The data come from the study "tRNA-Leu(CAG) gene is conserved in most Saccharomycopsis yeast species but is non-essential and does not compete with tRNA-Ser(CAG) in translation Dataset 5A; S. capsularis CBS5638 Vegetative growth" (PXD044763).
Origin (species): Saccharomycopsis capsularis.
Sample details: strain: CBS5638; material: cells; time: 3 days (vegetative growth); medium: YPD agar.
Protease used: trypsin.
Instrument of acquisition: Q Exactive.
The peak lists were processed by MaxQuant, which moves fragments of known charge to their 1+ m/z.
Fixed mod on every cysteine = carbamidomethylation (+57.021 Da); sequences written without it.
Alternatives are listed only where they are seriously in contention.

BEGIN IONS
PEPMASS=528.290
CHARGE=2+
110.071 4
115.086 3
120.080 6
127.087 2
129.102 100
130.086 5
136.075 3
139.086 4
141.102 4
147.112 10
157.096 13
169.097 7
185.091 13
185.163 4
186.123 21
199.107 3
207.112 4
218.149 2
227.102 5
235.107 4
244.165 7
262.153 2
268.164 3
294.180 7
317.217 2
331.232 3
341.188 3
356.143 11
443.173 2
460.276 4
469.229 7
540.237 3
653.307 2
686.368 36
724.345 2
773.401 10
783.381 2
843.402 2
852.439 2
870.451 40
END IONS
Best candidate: GKPSPEELAK (prob. 99%)
Chemical formula: C46H78N12O16
Cleavages seen: 7 of 9
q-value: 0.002
From protein: Arc1 protein (DASC09_014700, A0AAV5QID1)
Assignments: 129.102 is y1-H2O, 130.086 is y1-NH3, 147.112 is y1, 169.097 is b2-NH3, 186.123 is b2, 218.149 is y2, 331.232 is y3, 356.143 is internal-PEE, 443.173 is internal-SPEE, 460.276 is y4, 469.229 is internal-PEEL, 653.307 is internal-PSPEEL, 686.368 is y6, 773.401 is y7, 852.439 is y8-H2O, 870.451 is y8